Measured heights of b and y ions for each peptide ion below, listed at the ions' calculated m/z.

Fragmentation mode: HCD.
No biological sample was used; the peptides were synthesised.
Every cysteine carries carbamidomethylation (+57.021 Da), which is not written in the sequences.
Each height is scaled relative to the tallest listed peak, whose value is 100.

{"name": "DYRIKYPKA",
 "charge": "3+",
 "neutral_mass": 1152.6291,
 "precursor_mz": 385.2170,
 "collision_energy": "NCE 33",
 "ms2": [[158.105,4,"y3++"],[218.103,7,"b3++"],[218.150,49,"y2"],[239.637,3,"y4++"],[279.098,5,"b2"],[303.684,1,"y5++"],[315.203,100,"y3"],[338.692,2,"b5++"],[420.224,33,"b6++"],[435.199,71,"b3"],[438.277,11,"y7++"],[468.751,12,"b7++"],[478.266,30,"y4"],[519.808,17,"y8++"],[532.798,6,"b8++"],[548.283,14,"b4"],[606.361,4,"y5"],[676.378,35,"b5"],[839.441,12,"b6"]]}

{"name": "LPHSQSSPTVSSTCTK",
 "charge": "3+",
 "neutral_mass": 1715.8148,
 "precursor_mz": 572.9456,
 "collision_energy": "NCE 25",
 "ms2": [[147.113,3,"y1"],[248.160,2,"y2"],[298.639,2,"y5++"],[342.155,8,"y6++"],[369.182,2,"b7++"],[391.689,6,"y7++"],[408.191,4,"y3"],[417.709,5,"b8++"],[468.233,19,"b9++"],[490.740,43,"y9++"],[509.239,7,"y4"],[517.767,8,"b10++"],[534.255,3,"y10++"],[561.283,18,"b11++"],[596.271,32,"y5"],[650.326,2,"b6"],[683.303,100,"y6"],[685.317,3,"y13++"],[737.358,26,"b7"],[782.371,28,"y7"],[802.373,1,"y15++"],[883.419,10,"y8"],[935.458,23,"b9"],[980.472,11,"y9"],[1034.526,5,"b10"]]}

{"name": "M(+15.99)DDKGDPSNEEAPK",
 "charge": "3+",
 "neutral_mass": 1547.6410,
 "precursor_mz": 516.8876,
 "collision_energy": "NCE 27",
 "ms2": [[147.113,5,"y1"],[244.166,42,"y2"],[263.070,8,"b2"],[315.203,20,"y3"],[339.624,34,"b6++"],[344.169,11,"y6++"],[378.097,4,"b3"],[388.150,30,"b7++"],[431.666,27,"b8++"],[436.211,100,"y8++"],[444.245,28,"y4"],[488.687,9,"b9++"],[493.725,1,"y9++"],[506.192,3,"b4"],[553.209,15,"b10++"],[563.213,3,"b5"],[573.288,40,"y5"],[586.283,2,"y11++"],[617.730,7,"b11++"],[643.797,15,"y12++"],[653.249,3,"b12++"],[678.240,68,"b6"],[687.331,68,"y6"],[701.310,21,"y13++"],[774.363,22,"y7"],[862.325,8,"b8"],[871.416,21,"y8"],[976.368,2,"b9"],[1043.464,2,"y10"]]}

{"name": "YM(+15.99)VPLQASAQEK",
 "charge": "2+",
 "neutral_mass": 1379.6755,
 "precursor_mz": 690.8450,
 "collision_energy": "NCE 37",
 "ms2": [[147.113,3,"y1"],[276.155,6,"y2"],[311.106,100,"b2"],[404.214,6,"y3"],[410.174,8,"b3"],[475.251,13,"y4"],[486.261,4,"y9++"],[562.283,17,"y5"],[633.320,18,"y6"],[761.379,9,"y7"],[874.463,6,"y8"],[971.516,36,"y9"],[1070.584,7,"y10"]]}

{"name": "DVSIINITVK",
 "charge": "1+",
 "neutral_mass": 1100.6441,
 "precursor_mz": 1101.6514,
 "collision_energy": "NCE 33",
 "ms2": [[147.113,16,"y1"],[215.103,26,"b2"],[246.181,15,"y2"],[302.135,72,"b3"],[347.229,52,"y3"],[415.219,100,"b4"],[460.313,43,"y4"],[528.303,67,"b5"],[574.356,71,"y5"],[642.346,38,"b6"],[687.440,38,"y6"],[755.430,46,"b7"],[800.524,8,"y7"],[856.477,8,"b8"],[887.556,13,"y8"],[986.624,7,"y9"]]}

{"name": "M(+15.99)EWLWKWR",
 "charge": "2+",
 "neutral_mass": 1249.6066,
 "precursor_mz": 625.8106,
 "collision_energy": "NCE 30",
 "ms2": [[175.119,25,"y1"],[277.085,35,"b2"],[361.198,39,"y2"],[394.732,2,"y5++"],[463.165,65,"b3"],[487.772,44,"y6++"],[489.293,48,"y3"],[552.293,5,"y7++"],[576.249,17,"b4"],[675.373,100,"y4"],[762.328,5,"b5"],[788.457,70,"y5"],[974.536,64,"y6"],[1103.578,12,"y7"]]}

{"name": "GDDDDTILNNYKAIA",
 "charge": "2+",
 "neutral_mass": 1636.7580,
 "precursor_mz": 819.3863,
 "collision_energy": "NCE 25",
 "ms2": [[173.056,13,"b2"],[203.139,43,"y2"],[274.176,9,"y3"],[288.083,16,"b3"],[402.271,38,"y4"],[403.110,22,"b4"],[518.137,31,"b5"],[565.334,26,"y5"],[618.335,6,"y11++"],[619.184,47,"b6"],[679.377,25,"y6"],[682.802,6,"b12++"],[718.320,86,"b13++"],[732.268,57,"b7"],[774.862,34,"b14++"],[793.420,61,"y7"],[845.352,25,"b8"],[906.504,100,"y8"],[959.395,9,"b9"],[1019.588,27,"y9"],[1073.438,7,"b10"],[1120.636,16,"y10"],[1235.663,9,"y11"],[1236.501,14,"b11"],[1350.690,5,"y12"],[1364.596,7,"b12"],[1435.634,77,"b13"]]}